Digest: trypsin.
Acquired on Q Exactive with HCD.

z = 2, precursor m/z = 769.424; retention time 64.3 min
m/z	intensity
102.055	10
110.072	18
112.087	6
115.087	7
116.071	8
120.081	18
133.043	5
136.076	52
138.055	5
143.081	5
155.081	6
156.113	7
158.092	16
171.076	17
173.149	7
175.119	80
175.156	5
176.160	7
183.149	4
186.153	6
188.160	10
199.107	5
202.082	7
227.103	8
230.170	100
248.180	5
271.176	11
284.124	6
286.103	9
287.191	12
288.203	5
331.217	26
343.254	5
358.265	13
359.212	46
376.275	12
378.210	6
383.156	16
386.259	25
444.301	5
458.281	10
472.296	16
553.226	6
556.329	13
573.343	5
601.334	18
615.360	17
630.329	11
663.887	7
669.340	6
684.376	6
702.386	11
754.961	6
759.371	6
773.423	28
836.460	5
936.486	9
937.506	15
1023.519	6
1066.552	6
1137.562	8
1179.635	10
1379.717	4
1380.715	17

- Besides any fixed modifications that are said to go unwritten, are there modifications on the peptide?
  Yes, this peptide has a TMT 6/10/11-plex tag on the N-terminus.

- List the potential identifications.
  [+229.1629]-ELETAYSNLLR (99%)

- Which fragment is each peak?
  * 102.055 = immonium E
* 112.087 = immonium R-NH3
* 136.076 = immonium Y
* 158.092 = y1-NH3
* 175.119 = y1
* 202.082 = internal-SN
* 230.170 = intact tag
* 271.176 = y2-NH3
* 288.203 = y2
* 331.217 = a1
* 359.212 = b1
* 444.301 = a2
* 472.296 = b2
* 573.343 = a3
* 601.334 = b3
* 684.376 = b4-H2O
* 702.386 = b4
* 773.423 = b5
* 836.460 = y7
* 936.486 = b6
* 937.506 = y8
* 1023.519 = b7
* 1066.552 = y9
* 1137.562 = b8
* 1179.635 = y10